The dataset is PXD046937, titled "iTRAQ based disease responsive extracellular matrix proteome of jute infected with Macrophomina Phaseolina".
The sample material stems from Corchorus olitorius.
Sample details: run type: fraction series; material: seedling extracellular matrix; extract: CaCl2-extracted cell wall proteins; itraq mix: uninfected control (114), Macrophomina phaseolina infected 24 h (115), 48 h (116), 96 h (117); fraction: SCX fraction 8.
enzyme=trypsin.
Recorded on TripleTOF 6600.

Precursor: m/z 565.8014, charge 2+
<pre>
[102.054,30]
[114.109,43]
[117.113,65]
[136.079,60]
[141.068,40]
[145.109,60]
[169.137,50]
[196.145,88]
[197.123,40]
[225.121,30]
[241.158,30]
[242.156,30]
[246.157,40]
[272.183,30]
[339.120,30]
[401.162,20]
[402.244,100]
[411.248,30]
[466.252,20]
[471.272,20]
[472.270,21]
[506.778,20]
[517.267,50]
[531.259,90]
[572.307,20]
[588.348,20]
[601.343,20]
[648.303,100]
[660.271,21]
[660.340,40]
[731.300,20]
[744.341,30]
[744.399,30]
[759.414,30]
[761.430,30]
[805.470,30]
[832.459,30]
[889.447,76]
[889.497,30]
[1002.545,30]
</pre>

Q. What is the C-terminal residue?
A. R (arginine).

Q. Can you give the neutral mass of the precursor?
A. Computed: 1129.588 Da. Method: (m/z − 1.00728) × 2.

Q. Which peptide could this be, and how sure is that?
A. QLGALMDNIR
Posterior probability: 99%
Close rivals: n/a

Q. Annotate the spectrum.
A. {"402.244": "y3", "648.303": "y5", "889.447": "y8", "517.267": "y4", "225.121": "b2-NH3", "242.156": "b2", "744.399": "y6-NH3", "832.459": "y7", "1002.545": "y9", "466.252": "b5-NH3"}

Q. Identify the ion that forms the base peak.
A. The signal at m/z 402.244 is annotated y3: the last 3 residues (NIR), charge 1+.